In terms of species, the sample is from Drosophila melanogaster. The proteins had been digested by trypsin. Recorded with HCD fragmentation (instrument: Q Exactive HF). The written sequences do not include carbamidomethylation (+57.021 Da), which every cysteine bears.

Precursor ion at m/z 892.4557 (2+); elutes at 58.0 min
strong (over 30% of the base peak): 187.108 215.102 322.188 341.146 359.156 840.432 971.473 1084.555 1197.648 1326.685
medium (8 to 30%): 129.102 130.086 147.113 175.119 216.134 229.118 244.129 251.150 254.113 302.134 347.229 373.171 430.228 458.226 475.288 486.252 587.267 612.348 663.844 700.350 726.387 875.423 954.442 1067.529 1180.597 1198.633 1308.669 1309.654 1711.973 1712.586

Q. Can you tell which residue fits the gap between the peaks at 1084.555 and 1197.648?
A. The distance between the peaks is 113.093, which fits the residue mass of leucine or isoleucine (L/I), 113.084.

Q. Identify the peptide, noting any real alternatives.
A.
#1 DVSGVELLMNNHQSLK, 99%

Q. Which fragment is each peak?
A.
y_1 147.113
y_3 347.229
y_4 475.288
y_5 612.348
y_6 726.387
y_7 840.432
y_8 971.473
y_9 1084.555
y_10 1197.648
y_11 1326.685
y_11(2+) 663.844
b_2 215.102
b_3 302.134
b_4 359.156
b_5 458.226
b_6 587.267
b_7 700.350
y_1-18 129.102
y_1-17 130.086
y_8-17 954.442
y_9-17 1067.529
y_11-18 1308.669
y_11-17 1309.654
b_4-18 341.146
a_2 187.108
a_5 430.228
internal VE 229.118
internal VSG 244.129
internal SGVE 373.171

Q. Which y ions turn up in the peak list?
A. y1, y3, y4, y5, y6, y7, y8, y9, y10 and y11.

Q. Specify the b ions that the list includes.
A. b2, b3, b4, b5, b6 and b7.